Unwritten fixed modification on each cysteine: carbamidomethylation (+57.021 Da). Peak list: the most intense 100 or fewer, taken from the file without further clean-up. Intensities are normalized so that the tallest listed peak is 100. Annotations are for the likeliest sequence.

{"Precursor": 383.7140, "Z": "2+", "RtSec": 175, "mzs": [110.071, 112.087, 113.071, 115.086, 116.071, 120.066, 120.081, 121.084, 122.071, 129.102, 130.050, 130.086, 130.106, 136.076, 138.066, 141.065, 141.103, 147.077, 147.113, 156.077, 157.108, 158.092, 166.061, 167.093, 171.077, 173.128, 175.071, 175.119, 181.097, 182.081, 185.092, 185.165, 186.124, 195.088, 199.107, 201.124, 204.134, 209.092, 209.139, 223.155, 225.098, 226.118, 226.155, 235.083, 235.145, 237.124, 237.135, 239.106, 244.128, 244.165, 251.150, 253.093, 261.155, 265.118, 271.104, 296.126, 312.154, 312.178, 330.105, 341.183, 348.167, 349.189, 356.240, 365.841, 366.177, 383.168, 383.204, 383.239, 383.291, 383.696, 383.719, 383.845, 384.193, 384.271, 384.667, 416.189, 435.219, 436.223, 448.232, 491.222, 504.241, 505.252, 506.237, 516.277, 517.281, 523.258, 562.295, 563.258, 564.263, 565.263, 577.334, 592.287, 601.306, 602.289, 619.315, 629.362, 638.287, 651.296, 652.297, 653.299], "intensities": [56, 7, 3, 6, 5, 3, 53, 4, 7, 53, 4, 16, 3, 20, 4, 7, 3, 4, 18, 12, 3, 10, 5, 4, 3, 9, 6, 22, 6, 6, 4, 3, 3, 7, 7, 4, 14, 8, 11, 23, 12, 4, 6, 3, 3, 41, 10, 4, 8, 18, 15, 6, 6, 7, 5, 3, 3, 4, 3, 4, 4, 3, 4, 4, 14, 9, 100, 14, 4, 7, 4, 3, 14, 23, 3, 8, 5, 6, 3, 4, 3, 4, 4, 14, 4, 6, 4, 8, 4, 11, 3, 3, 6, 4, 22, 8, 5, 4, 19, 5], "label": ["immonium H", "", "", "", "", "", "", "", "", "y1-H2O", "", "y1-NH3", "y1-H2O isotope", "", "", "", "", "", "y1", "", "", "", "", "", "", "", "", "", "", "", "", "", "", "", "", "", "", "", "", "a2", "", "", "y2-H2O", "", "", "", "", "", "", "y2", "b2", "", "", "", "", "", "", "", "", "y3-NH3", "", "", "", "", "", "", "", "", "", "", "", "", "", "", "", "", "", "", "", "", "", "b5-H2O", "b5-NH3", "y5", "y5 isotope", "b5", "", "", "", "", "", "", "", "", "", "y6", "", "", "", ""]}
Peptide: HIASNPK, probability 85%; or something else, probability 15%
Mods: none; Elemental formula: C33H55N11O10; Calculated mass: 765.4133 Da; Mass error: +0.1 ppm; Share of listed intensity explained: 25%; Bonds covered: 4 of 6; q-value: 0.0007; Protein: ER membrane protein complex subunit 2 (EMC2, Q5E993); Protein's organism: Bos taurus; Measured neutral mass: 765.413 Da; Residues whose order the peaks leave open: A3-N5

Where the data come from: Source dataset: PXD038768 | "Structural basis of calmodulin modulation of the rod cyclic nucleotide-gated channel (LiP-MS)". Sample organism: Bos taurus. The sample: material: rod outer segment membranes. The peptides come from proteins digested with trypsin. Instrument used: Orbitrap Exploris 480. Fragmentation used: HCD.